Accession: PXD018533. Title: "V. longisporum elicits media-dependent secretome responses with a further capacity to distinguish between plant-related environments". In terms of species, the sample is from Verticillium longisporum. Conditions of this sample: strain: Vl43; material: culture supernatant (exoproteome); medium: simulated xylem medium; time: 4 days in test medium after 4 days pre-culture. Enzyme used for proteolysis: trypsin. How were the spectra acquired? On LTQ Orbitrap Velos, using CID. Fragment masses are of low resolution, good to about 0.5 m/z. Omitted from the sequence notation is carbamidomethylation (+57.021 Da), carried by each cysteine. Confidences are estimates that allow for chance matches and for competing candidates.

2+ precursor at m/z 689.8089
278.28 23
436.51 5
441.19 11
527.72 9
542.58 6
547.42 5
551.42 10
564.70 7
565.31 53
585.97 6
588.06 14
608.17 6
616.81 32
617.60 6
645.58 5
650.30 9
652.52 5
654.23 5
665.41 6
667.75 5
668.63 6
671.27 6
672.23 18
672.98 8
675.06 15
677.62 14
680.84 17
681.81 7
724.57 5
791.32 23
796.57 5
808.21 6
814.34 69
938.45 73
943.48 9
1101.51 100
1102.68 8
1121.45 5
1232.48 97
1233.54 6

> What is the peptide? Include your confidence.
#1 AHLNEPEFYMQ, 0.99

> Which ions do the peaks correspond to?
278.28 y2
441.19 y3
551.42 b9(2+)
565.31 b5
588.06 y4
616.81 b10(2+)
654.23 y10(2+)
680.84 precursor-H2O(2+)
791.32 b7
814.34 y6
938.45 b8
943.48 y7
1101.51 b9
1102.68 b9 isotope
1232.48 b10
1233.54 b10 isotope

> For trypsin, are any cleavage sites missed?
None present.

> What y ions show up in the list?
y2, y3, y4, y6, y7 and y10.

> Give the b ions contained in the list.
b5, b7, b8, b9 and b10.